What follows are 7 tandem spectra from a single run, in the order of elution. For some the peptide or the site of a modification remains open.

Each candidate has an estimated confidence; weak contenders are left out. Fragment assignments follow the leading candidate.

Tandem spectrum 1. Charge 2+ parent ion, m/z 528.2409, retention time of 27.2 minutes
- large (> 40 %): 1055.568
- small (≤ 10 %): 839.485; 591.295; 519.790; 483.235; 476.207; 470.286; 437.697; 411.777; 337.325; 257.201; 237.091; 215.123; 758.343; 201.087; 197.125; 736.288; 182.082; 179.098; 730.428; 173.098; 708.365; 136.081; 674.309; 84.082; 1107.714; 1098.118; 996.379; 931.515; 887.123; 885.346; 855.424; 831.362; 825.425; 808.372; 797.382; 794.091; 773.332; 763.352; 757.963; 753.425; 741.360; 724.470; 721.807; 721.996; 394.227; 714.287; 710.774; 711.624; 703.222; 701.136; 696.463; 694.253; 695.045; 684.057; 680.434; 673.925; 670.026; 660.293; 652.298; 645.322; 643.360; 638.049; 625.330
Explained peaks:
y1 +Y	182.082
y6	708.365
b2 +AE	201.087
b6	660.293
b8++ +VD	437.697
b7-H2O	741.360
imm(K-NH3)	84.082
ID: AEM(ox)KSPVDY [doubtful, 30%]; or anything else [leaning, 70%]

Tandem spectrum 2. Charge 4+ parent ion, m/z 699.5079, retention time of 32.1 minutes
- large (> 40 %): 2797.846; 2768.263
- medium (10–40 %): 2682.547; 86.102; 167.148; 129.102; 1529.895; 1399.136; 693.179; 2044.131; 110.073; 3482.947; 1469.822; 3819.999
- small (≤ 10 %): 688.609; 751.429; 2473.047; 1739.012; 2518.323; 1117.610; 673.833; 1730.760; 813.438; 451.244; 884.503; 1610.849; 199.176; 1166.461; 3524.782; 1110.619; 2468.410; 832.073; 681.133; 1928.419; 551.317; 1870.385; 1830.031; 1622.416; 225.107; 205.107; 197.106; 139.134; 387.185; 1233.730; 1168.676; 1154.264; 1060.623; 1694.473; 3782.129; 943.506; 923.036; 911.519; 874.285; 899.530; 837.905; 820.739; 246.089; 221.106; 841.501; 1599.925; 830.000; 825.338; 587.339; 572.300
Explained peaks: -
ID: no confident match

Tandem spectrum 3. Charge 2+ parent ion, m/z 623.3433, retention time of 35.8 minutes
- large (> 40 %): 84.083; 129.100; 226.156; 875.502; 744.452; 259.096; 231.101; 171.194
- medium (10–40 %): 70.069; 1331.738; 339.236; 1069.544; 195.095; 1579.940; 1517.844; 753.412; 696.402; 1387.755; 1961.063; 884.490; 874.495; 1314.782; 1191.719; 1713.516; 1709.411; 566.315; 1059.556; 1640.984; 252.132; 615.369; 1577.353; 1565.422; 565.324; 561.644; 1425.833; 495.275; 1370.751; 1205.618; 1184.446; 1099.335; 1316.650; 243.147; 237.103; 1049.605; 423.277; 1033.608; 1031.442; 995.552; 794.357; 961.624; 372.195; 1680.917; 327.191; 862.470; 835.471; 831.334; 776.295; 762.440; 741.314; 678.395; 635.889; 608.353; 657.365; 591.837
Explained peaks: -
ID: unassigned

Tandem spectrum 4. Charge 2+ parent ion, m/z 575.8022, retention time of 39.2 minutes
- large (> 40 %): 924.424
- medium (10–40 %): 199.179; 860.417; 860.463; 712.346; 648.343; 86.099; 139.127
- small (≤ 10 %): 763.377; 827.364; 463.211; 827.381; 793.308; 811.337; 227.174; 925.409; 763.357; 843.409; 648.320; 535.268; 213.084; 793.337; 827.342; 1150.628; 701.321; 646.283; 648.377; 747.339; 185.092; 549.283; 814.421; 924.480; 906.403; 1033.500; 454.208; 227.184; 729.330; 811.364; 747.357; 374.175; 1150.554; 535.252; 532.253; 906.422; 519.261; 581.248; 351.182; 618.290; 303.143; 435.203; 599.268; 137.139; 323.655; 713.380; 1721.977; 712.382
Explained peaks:
y4	549.283
y5 +Y	712.346
y6 +D	827.364
y7 +P	924.424
y8++ +I	519.261
b2 +II	227.174
y4-NH3	532.253
y5-CH4SO	648.343
y6-CH4SO	763.377
y7-H2O	906.422
y7-NH3++	454.208
a2	199.179
internal YRNM(ox)	581.248
imm(L/I)	86.099
ID: IIPDYRNM(ox)I [fairly confident, 95%]
Residues the ladder does not order: R6-I9

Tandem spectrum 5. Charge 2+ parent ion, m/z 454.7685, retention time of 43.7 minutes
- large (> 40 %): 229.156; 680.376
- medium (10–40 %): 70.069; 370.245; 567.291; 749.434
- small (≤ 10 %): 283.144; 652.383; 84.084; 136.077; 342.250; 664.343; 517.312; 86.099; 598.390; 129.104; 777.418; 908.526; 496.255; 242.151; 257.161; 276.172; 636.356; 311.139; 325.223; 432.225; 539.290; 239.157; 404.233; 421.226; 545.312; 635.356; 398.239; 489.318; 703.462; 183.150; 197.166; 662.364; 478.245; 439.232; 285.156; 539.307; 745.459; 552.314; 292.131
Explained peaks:
y2 +PL	229.156
y6	598.390
y7 +F	745.459
b2 +YF	311.139
b3 +K	439.232
b4 +G	496.255
b5 +A	567.291
b6 +I	680.376
b3-H2O	421.226
b4-H2O	478.245
b6-H2O	662.364
a2	283.144
a6	652.383
prec	908.526
internal GAI	242.151
internal KGA	257.161
internal FK	276.172
internal KGAI	370.245
imm(Y)	136.077
ID: YFKGAIPL [confident, 99%]
Residues the ladder does not order: P7-L8

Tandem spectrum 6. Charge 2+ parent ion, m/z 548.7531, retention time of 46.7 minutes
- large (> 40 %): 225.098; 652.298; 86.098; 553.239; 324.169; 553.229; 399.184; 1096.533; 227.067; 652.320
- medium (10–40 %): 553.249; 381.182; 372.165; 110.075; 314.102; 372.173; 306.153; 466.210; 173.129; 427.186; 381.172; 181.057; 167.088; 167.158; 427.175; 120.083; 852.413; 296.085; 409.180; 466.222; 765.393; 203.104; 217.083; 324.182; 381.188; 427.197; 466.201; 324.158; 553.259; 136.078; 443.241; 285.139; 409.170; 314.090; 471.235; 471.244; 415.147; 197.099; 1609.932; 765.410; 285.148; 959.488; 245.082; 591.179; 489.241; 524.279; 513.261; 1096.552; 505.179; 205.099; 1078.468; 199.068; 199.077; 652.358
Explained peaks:
y3 +HFY	466.210
y4 +S	553.239
y5 +V	652.298
y6 +L	765.393
y7 +S	852.413
b2-H2O	227.067
b3-H2O	314.102
b4-H2O	427.186
a2	217.083
internal SHF	372.165
internal VSHF	471.235
imm(L/I)	86.098
imm(F)	120.083
imm(Y)	136.078
ID: EDSLVSHFY [confident, 98%]
Residues the ladder does not order: E1-D2, H7-Y9

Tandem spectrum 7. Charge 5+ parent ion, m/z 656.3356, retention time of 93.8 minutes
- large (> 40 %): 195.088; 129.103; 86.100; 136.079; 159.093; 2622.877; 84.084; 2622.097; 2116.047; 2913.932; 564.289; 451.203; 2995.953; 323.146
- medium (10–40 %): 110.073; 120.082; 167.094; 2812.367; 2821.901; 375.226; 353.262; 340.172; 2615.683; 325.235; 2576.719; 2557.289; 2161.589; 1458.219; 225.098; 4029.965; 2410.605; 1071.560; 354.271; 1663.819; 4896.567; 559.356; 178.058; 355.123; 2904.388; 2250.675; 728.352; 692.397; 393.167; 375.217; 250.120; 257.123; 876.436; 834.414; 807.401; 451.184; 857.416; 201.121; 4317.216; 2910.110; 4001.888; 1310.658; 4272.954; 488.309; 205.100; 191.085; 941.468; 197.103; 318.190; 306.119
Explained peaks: -
ID: no confident match

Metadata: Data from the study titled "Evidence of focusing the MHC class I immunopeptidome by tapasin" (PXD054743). Organism of origin: Homo sapiens. Conditions of this sample: strain: LCL 721.220; material: B-lymphoblast cell line; genotype: HLA-B*44:02 with tapasin; extract: MHC class I immunoaffinity purified peptides, acid eluted; fraction: 1. Prep note: protease digestion skipped. The spectra were recorded on TripleTOF 5600.